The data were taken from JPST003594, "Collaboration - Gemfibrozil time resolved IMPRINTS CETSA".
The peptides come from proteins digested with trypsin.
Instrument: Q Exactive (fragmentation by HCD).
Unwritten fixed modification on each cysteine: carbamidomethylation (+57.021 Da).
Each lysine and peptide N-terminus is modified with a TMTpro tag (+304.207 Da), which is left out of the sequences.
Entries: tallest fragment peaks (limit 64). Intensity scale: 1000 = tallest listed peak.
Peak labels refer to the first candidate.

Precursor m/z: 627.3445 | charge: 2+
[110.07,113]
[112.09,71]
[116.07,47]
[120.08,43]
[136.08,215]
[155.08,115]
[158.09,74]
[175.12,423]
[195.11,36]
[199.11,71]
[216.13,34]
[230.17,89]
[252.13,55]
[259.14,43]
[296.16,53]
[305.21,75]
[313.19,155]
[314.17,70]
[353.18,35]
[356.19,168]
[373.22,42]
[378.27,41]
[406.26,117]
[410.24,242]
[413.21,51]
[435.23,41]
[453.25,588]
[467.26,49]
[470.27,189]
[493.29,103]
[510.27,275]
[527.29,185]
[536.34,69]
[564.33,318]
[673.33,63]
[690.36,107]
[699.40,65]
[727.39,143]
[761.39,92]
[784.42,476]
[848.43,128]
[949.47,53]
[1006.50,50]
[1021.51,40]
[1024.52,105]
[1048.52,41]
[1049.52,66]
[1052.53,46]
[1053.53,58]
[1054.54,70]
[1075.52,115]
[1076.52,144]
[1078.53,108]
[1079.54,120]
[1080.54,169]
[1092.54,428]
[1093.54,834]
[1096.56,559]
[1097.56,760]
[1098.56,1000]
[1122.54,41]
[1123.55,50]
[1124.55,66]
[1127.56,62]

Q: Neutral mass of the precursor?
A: The calculation (m/z − 1.00728) × 2 returns 1252.674 Da.

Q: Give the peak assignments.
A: immonium R-NH3 = 112.09; immonium Y = 136.08; y1-NH3 = 158.09; y1 = 175.12; GPP internal = 252.13; y2-NH3 = 259.14; PPT internal = 296.16; tag ion = 305.21; GPPT internal = 353.18; y3-NH3 = 356.19; y3 = 373.22; a1 = 378.27; b1 = 406.26; y4-NH3 = 453.25; y4 = 470.27; b2 = 493.29; y5-NH3 = 510.27; y5 = 527.29; a3 = 536.34; b3 = 564.33; y6-NH3 = 673.33; y6 = 690.36; a4 = 699.40; b4 = 727.39; y7 = 761.39; b5 = 784.42; y8 = 848.43

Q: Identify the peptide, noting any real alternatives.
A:
  TSAYGPPTR: 0.99